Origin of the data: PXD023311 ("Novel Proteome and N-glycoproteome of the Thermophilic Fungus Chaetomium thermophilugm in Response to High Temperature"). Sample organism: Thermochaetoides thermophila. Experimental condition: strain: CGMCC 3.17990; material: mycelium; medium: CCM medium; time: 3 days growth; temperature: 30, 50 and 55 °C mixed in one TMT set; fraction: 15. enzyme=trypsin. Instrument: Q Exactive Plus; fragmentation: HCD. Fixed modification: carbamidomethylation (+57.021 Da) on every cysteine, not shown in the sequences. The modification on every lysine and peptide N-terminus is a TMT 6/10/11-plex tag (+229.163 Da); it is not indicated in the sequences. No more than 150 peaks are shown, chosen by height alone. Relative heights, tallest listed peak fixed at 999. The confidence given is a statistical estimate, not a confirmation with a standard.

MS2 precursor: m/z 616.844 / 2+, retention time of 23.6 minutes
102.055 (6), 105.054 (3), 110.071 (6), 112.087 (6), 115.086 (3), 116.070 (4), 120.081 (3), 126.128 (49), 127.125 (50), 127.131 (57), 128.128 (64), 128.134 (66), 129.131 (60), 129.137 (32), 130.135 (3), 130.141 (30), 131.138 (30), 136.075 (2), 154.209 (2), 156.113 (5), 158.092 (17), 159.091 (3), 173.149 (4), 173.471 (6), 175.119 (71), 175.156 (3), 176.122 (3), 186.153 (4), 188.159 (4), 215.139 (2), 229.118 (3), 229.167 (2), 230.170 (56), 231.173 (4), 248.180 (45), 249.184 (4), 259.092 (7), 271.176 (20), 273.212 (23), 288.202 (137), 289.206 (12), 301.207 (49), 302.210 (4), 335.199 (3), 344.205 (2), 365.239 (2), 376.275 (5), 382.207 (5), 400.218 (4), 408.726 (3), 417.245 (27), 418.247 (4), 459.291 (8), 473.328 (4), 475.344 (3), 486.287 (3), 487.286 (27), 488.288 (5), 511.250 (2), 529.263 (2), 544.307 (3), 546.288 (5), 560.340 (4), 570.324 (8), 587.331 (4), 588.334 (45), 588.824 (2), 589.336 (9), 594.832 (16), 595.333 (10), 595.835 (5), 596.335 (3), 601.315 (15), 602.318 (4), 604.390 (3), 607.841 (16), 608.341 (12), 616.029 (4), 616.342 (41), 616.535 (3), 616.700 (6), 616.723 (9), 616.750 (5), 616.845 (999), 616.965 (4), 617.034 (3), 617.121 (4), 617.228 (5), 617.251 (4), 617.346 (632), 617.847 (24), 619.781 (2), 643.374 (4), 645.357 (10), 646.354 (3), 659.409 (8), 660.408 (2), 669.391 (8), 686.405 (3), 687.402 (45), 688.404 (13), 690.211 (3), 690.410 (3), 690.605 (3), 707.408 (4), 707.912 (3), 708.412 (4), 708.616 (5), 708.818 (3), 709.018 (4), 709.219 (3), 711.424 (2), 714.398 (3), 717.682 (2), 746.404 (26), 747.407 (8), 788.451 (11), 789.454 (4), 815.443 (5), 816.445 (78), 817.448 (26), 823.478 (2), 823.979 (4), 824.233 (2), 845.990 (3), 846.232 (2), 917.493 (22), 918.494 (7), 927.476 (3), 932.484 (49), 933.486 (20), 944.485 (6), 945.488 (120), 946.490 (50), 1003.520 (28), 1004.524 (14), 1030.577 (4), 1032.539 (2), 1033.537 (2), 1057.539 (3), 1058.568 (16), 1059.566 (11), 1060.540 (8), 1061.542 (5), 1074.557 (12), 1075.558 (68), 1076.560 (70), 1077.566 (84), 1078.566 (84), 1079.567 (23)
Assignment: AWTVEELR
ID confidence: 0.99
Other contenders: n/a
Share of listed intensity explained: 65%; Bonds covered: 7 of 7; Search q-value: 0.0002; Protein: Large ribosomal subunit protein uL29m (CTHT_0029680, G0S8F3); Protein positions: 136-143; Neutral mass: 1231.673 Da; Residues the ladder does not order: none
Peak identities: 102.055 immonium E | 112.087 immonium R-NH3 | 126.128 tag reporter | 127.125 tag reporter | 127.131 tag reporter | 128.128 tag reporter | 128.134 tag reporter | 129.131 tag reporter | 129.137 tag reporter | 130.135 tag reporter | 130.141 tag reporter | 131.138 tag reporter | 158.092 y1-NH3 | 159.091 immonium W | 175.119 y1 | 176.122 y1 iso1 | 229.118 int. VE | 230.170 cleaved tag | 231.173 cleaved tag iso1 | 259.092 int. EE | 271.176 y2-NH3 | 273.212 a1 | 288.202 y2 | 289.206 y2 iso1 | 301.207 b1 | 302.210 b1 iso1 | 400.218 y3-NH3 | 417.245 y3 | 418.247 y3 iso1 | 459.291 a2 | 487.286 b2 | 488.288 b2 iso1 | 529.263 y4-NH3 | 546.288 y4 | 560.340 a3 | 570.324 b3-H2O | 588.334 b3 | 589.336 b3 iso1 | 607.841 precursor-H2O++ | 608.341 precursor-H2O++ iso1 | 616.845 precursor++ | 645.357 y5 | 646.354 y5 iso1 | 659.409 a4 | 660.408 a4 iso1 | 669.391 b4-H2O | 687.402 b4 | 688.404 b4 iso1 | 746.404 y6 | 747.407 y6 iso1 | 788.451 a5 | 789.454 a5 iso1 | 816.445 b5 | 817.448 b5 iso1 | 917.493 a6 | 918.494 a6 iso1 | 927.476 b6-H2O | 932.484 y7 | 933.486 y7 iso1 | 945.488 b6 | 946.490 b6 iso1 | 1030.577 a7 | 1058.568 b7 | 1059.566 b7 iso1